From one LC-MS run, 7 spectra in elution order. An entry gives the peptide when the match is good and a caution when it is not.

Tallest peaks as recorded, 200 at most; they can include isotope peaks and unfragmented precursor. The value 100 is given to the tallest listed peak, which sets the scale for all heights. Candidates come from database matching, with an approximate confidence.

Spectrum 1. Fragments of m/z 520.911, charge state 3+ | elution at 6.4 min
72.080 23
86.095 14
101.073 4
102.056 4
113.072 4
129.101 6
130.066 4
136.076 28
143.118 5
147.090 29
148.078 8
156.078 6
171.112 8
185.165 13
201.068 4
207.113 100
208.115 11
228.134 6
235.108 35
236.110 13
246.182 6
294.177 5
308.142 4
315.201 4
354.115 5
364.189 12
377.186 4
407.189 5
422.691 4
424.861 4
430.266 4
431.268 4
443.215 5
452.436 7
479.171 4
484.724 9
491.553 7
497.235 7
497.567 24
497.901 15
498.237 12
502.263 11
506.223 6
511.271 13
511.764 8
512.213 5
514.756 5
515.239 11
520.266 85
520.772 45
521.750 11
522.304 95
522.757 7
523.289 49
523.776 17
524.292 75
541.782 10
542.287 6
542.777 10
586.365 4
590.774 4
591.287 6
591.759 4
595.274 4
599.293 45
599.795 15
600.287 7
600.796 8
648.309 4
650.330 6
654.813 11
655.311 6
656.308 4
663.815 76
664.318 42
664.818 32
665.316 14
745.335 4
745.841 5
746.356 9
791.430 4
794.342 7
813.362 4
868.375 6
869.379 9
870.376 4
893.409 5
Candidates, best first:
1. AYEDGNMGHRPSVK (99%)
Assigned peaks: Imm-V at 72.080, Imm-E at 102.056, y1-18 at 129.101, Imm-Y at 136.076, a2 at 207.113, a2 iso1 at 208.115, b2 at 235.108, b2 iso1 at 236.110, y2 at 246.182, y3-18 at 315.201, y4 at 430.266, b4 at 479.171, y13^3 at 497.235, precursor-17^3 at 515.239, y10^2 at 541.782, y10^2 iso1 at 542.287, y5 at 586.365, y11-17^2 at 590.774, y11^2 at 599.293, y11^2 iso1 at 599.795, y12-18^2 at 654.813, y12-18^2 iso1 at 655.311, y12^2 at 663.815, y12^2 iso1 at 664.318, y12^2 iso2 at 664.818, y12^2 iso3 at 665.316, y13^2 at 745.335, y13^2 iso1 at 745.841

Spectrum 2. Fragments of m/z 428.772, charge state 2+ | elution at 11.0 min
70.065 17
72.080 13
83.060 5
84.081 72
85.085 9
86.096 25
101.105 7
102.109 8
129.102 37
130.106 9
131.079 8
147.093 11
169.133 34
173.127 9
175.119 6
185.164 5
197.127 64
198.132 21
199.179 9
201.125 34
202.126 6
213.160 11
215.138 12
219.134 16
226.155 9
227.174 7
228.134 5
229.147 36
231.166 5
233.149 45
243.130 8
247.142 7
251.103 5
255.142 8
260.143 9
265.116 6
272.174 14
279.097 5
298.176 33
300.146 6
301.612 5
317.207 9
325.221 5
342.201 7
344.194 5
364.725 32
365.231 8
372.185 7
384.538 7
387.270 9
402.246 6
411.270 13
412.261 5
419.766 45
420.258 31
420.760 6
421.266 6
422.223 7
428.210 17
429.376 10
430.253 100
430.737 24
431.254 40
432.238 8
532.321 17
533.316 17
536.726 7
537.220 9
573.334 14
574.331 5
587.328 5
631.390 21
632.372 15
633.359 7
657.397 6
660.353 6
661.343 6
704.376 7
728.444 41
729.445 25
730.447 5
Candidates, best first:
1. KPVFIPR (99%)
Assigned peaks: Imm-P at 70.065, Imm-V at 72.080, Imm-K-17 at 84.081, Imm-K-17 iso1 at 85.085, Imm-L/I at 86.096, y1 at 175.119, b2 at 226.155, b4-17^2 at 228.134, y2-17 at 255.142, y2 at 272.174, b3 at 325.221, PVF internal at 344.194, y6^2 at 364.725, precursor-18^2 at 419.766, precursor-17^2 at 420.258, precursor-17^2 iso1 at 420.760, precursor-17^2 iso2 at 421.266, y4 at 532.321, y5 at 631.390, y6 at 728.444, y6 iso1 at 729.445, y6 iso2 at 730.447

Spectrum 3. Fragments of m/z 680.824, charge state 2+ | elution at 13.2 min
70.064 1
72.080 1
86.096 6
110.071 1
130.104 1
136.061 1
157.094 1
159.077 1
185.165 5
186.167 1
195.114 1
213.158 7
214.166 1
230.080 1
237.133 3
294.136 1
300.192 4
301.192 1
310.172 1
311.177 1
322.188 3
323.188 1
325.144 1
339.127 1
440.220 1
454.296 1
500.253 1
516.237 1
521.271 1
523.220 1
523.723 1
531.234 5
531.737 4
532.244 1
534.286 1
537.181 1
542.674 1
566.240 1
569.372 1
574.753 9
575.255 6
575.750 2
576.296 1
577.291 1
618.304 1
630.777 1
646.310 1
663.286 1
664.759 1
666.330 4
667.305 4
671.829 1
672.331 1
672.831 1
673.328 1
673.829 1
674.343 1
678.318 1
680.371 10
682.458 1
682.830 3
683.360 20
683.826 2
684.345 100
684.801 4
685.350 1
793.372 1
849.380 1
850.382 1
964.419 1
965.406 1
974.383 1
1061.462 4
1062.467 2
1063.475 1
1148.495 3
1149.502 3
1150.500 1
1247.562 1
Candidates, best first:
1. IVSPDGNWESTR (60%)
Assigned peaks: Imm-P at 70.064, Imm-V at 72.080, Imm-L/I at 86.096, a2 at 185.165, a2 iso1 at 186.167, b2 at 213.158, b3 at 300.192, y9^2 at 531.234, y9^2 iso1 at 531.737, y9^2 iso2 at 532.244, y10-17^2 at 566.240, y10^2 at 574.753, y10^2 iso1 at 575.255, precursor-18^2 at 671.829, precursor-18^2 iso1 at 672.331, precursor-18^2 iso2 at 672.831, precursor-18^2 iso3 at 673.328, y5 at 678.318, y7 at 849.380, y7 iso1 at 850.382, y8 at 964.419, y9 at 1061.462, y9 iso1 at 1062.467, y9 iso2 at 1063.475, y10 at 1148.495, y10 iso1 at 1149.502, y10 iso2 at 1150.500, y11 at 1247.562

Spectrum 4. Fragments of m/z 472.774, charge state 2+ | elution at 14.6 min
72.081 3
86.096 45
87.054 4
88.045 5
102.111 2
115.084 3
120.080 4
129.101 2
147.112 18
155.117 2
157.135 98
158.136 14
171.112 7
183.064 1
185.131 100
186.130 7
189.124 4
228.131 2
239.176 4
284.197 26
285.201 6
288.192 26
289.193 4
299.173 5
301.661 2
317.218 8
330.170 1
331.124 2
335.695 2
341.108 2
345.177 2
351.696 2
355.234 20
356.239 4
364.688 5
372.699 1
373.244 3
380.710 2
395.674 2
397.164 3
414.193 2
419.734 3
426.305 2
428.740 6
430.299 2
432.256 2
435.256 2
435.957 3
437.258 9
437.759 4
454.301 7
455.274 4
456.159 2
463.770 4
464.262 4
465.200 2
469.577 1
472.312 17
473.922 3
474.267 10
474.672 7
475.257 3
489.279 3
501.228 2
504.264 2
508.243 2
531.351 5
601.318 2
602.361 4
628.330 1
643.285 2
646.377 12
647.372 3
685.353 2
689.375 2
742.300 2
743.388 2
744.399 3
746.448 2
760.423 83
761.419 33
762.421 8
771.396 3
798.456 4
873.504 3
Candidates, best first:
1. ALNDTIGIK (99%)
Assigned peaks: Imm-L/I at 86.096, y1-18 at 129.101, y1 at 147.112, a2 at 157.135, IG internal at 171.112, b2 at 185.131, IGI internal at 284.197, IGI internal iso1 at 285.201, b3 at 299.173, y3 at 317.218, NDT internal at 331.124, y7^2 at 380.710, b4-17 at 397.164, b4 at 414.193, y8-17^2 at 428.740, y4 at 430.299, y8^2 at 437.258, y8^2 iso1 at 437.759, precursor-18^2 at 463.770, precursor-17^2 at 464.262, y5 at 531.351, b6 at 628.330, y6 at 646.377, b7 at 685.353, y7-17 at 743.388, y7 at 760.423, y8 at 873.504

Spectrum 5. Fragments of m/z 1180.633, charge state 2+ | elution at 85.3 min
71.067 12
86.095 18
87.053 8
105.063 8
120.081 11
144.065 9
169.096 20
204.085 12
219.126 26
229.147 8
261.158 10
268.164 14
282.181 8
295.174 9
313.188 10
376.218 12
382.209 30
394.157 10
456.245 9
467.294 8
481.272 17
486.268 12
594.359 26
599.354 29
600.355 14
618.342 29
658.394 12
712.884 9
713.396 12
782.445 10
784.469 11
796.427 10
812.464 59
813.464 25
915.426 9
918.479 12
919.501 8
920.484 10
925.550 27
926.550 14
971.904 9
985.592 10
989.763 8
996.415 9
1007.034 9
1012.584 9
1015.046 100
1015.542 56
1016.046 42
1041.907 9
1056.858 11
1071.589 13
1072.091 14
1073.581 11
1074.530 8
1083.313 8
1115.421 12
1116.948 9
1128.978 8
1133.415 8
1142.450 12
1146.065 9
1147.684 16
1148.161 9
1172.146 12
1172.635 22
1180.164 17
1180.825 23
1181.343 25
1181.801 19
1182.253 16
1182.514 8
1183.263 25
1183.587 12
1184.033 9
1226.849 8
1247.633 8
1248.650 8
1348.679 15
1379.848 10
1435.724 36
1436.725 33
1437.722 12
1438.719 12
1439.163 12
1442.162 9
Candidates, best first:
1. FALPAVNVISTDTINSVLESAAK (99%)
Assigned peaks: Imm-L/I at 86.095, Imm-F at 120.081, PAV internal at 268.164, ALP internal at 282.181, VNV internal at 313.188, y4 at 376.218, PAVN internal at 382.209, PAVNV internal at 481.272, PAVNVI internal at 594.359, b6 at 599.354, b6 iso1 at 600.355, y6 at 618.342, b7 at 713.396, a8 at 784.469, b8 at 812.464, b8 iso1 at 813.464, y9 at 918.479, b9 at 925.550, b9 iso1 at 926.550, b10 at 1012.584, y20^2 at 1015.046, y20^2 iso1 at 1015.542, y20^2 iso2 at 1016.046, y21^2 at 1071.589, y21^2 iso1 at 1072.091, precursor-17^2 at 1172.146, y12 at 1247.633, y13 at 1348.679, y14 at 1435.724, y14 iso1 at 1436.725, y14 iso2 at 1437.722, y14 iso3 at 1438.719

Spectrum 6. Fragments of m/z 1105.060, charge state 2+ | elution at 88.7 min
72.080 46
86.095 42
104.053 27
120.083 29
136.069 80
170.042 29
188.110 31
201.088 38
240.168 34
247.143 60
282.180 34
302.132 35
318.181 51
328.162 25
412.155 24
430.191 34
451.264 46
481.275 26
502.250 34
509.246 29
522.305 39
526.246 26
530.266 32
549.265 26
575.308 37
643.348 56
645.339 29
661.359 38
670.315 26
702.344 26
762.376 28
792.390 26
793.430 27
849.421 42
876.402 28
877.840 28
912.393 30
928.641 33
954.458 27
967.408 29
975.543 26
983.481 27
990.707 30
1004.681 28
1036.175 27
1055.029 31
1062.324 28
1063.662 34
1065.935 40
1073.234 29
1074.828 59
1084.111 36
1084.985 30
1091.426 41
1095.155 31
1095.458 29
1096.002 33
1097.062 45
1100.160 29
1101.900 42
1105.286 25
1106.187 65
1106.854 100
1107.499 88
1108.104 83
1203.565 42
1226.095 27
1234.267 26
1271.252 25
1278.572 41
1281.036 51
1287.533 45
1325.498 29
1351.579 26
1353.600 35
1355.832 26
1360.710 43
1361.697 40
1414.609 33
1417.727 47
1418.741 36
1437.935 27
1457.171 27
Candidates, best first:
1. FVAETLMGPIQELEEAYLR (90%)
Assigned peaks: Imm-V at 72.080, Imm-L/I at 86.095, Imm-M at 104.053, Imm-F at 120.083, b2 at 247.143, AET internal at 302.132, b3 at 318.181, y3 at 451.264, y4 at 522.305, b5-18 at 530.266, b6-18 at 643.348, b6 at 661.359, y6-18 at 762.376, b7 at 792.390, b8 at 849.421, y11 at 1360.710, y12 at 1417.727, y12 iso1 at 1418.741

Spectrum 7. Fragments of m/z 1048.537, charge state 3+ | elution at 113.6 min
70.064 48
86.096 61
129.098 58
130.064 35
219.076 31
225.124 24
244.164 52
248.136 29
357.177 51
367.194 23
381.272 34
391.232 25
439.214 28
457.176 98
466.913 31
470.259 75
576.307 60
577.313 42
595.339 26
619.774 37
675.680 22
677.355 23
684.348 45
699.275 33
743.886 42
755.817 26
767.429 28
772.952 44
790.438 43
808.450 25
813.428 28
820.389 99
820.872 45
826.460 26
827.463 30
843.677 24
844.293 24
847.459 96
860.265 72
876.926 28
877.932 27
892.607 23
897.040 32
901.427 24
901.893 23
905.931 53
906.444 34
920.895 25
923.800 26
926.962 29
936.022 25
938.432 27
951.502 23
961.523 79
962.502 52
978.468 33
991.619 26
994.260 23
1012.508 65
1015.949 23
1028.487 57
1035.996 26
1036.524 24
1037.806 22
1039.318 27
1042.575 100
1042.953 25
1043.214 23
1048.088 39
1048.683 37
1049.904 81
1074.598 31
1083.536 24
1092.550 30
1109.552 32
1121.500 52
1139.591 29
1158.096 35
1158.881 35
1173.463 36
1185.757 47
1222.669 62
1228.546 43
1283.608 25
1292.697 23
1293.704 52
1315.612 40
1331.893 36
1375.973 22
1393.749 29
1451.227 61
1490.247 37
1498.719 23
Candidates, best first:
1. LQLDKDLPDEDIEDIVAFLNGLTGQFPK (90%)
Assigned peaks: Imm-P at 70.064, Imm-L/I at 86.096, b2-17 at 225.124, y2 at 244.164, QLD internal at 357.177, y3 at 391.232, b4 at 470.259, y5 at 576.307, y5 iso1 at 577.313, y6 at 677.355, PDEDIE internal at 699.275, y7 at 790.438, b7-18 at 808.450, b14^2 at 820.389, b7 at 826.460, y8 at 847.459, b15^2 at 876.926, y9 at 961.523, y10 at 1074.598, b19-17^2 at 1083.536, y12 at 1292.697, b27-18^2 at 1490.247

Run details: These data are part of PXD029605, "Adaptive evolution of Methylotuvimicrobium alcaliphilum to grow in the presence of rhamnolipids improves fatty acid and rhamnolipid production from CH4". The sample was taken from Methylotuvimicrobium alcaliphilum 20Z. The study asks how a Methylotuvimicrobium alcaliphilum strain adapted by laboratory evolution to tolerate rhamnolipids differs from its parent when grown on methane without rhamnolipids. The wild-type and adapted (DASS) strains were grown in triplicate in Pi medium under methane–air, and cells were harvested at 24 and 48 h for whole-proteome analysis. Proteomic results were combined with metabolite and fatty acid measurements. Batch cultures in 10 ml Pi medium (3% NaCl) under methane:air at 30°C; cells harvested at 24 and 48 h, stored at −80°C; whole-proteome digestion and LC-MS/MS per published protocol; label-free NSAF quantification. Recorded for this sample: material: cells; medium: Pi medium with methane. Digestion: trypsin. Which instrument? 6550 iFunnel Q-TOF LC/MS.